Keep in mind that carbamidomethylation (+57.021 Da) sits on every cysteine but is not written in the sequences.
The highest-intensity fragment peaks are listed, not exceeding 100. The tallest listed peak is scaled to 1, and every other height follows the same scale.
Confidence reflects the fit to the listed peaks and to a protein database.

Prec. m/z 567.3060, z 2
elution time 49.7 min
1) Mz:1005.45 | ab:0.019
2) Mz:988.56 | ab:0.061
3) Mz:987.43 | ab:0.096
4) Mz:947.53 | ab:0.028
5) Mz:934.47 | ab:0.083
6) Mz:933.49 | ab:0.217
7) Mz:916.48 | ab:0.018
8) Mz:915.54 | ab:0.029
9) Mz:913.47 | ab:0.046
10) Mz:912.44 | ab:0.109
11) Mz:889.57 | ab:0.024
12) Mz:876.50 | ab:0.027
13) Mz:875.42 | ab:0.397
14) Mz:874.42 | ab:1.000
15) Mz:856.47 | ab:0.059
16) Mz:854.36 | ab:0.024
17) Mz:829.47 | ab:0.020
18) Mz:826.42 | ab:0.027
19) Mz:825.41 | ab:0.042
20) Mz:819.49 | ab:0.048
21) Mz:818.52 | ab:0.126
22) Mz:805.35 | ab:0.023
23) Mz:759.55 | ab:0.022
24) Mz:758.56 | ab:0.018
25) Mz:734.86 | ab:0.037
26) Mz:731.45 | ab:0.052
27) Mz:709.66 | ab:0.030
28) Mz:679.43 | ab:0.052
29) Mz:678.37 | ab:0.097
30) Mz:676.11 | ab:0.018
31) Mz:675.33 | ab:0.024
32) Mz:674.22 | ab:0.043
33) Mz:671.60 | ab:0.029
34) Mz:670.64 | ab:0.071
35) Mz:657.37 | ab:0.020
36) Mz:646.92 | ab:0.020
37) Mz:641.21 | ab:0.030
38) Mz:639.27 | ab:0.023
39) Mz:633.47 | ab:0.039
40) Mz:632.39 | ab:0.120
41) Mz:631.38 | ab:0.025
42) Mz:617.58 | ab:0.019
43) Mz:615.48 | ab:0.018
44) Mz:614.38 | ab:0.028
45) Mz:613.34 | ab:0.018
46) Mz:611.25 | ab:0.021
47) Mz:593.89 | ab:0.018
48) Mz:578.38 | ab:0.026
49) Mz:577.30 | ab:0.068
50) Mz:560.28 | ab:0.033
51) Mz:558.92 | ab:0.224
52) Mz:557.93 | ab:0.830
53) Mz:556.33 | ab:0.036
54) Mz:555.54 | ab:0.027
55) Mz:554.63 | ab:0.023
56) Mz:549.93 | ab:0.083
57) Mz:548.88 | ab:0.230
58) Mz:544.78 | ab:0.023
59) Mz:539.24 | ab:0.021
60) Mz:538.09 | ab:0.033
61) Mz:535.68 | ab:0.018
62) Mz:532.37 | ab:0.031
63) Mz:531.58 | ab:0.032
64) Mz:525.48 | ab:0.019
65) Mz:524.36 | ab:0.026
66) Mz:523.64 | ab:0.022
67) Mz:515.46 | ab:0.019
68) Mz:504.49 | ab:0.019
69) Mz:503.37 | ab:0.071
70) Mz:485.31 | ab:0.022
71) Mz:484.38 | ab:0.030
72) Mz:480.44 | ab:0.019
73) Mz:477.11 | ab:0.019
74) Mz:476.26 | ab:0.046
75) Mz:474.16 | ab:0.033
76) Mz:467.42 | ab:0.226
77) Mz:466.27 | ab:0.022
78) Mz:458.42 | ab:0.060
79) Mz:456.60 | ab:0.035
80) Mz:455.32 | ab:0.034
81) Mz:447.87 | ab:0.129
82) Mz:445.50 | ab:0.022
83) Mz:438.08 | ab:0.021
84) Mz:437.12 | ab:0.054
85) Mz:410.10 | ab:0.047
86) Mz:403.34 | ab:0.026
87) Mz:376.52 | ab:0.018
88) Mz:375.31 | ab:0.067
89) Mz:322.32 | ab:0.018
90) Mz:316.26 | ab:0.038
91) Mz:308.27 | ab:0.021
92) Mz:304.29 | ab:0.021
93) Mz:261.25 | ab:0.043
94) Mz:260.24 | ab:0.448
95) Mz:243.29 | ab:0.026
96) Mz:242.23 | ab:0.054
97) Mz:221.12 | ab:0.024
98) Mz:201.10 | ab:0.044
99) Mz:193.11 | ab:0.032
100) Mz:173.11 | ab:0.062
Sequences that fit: {"SLDSVEKDLK": "99%"}
Elemental formula: C48H84N12O19 | Calculated mass: 1132.5976 Da | Mass error: -0.1 ppm | Intensity explained: 59% | Bond coverage: 8 of 9
Interpreted peaks: a(2)+ 173.11; b(2)+ 201.10; y(2)-H2O+ 242.23; y(2)+ 260.24; b(3)+ 316.26; b(4)+ 403.34; y(8)++ 467.42; y(4)+ 503.37; y(4)+ M+1 504.49; parent-H2O++ 557.93; b(6)-H2O+ 613.34; y(5)-H2O+ 614.38; b(6)+ 631.38; y(5)+ 632.39; y(5)+ M+1 633.47; b(7)+ 759.55; y(7)+ 818.52; y(7)+ M+1 819.49; b(8)-H2O+ 856.47; b(8)+ 874.42; b(8)+ M+1 875.42; y(8)-H2O+ 915.54; y(8)+ 933.49; y(8)+ M+1 934.47; b(9)+ 987.43; b(9)+ M+1 988.56

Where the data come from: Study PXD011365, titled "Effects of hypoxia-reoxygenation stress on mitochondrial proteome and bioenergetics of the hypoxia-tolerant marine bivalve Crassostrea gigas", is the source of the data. Sampled organism(s): Magallana gigas. The sample: material: gill mitochondria; extract: phosphoprotein-enriched mitochondrial proteins. Peptides were produced with trypsin as the protease. Peptide fragmentation: CID. Expect fragment mass errors of up to 0.5 m/z.